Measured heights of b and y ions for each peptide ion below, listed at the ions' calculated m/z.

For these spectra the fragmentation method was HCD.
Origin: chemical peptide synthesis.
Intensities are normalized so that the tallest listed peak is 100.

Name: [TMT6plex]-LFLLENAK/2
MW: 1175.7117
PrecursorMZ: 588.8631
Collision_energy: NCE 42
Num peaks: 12
147.113 33 y1
218.150 30 y2
332.193 9 y3
343.254 43 b1
461.235 3 y4
490.323 74 b2
574.320 2 y5
603.407 100 b3
716.491 46 b4
834.472 2 y7
845.533 34 b5
959.576 8 b6

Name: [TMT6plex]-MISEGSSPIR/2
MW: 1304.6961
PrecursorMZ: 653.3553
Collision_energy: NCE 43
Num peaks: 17
175.119 100 y1
280.164 2 y5++
288.203 3 y2
361.211 85 b1
385.256 28 y3
472.288 12 y4
474.295 41 b2
559.320 4 y5
561.327 22 b3
616.341 42 y6
690.369 23 b4
745.384 7 y7
747.391 28 b5
832.416 22 y8
834.423 27 b6
921.455 23 b7
945.500 20 y9

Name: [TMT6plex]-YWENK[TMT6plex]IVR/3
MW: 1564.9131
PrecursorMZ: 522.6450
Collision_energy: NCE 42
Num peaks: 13
175.119 100 y1
274.187 10 y2
387.271 8 y3
393.234 40 b1
429.790 19 y5++
494.311 5 y6++
579.313 25 b2
587.351 31 y7++
590.332 95 b5++
646.874 31 b6++
708.355 27 b3
822.398 10 b4
858.572 4 y5

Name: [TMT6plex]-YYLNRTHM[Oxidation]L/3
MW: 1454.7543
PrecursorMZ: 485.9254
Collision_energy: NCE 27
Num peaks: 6
279.137 15 y2
470.266 5 b5++
520.790 8 b6++
556.297 8 b2
589.319 100 b7++
662.837 8 b8++

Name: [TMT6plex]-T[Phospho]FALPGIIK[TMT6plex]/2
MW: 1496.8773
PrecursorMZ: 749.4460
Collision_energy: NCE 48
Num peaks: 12
376.276 100 y1
411.184 18 b1
489.360 53 y2
558.253 5 b2
602.444 9 y3
629.290 10 b3
659.465 16 y4
742.374 2 b4
756.518 65 y5
869.602 4 y6
940.639 2 y7
1087.708 1 y8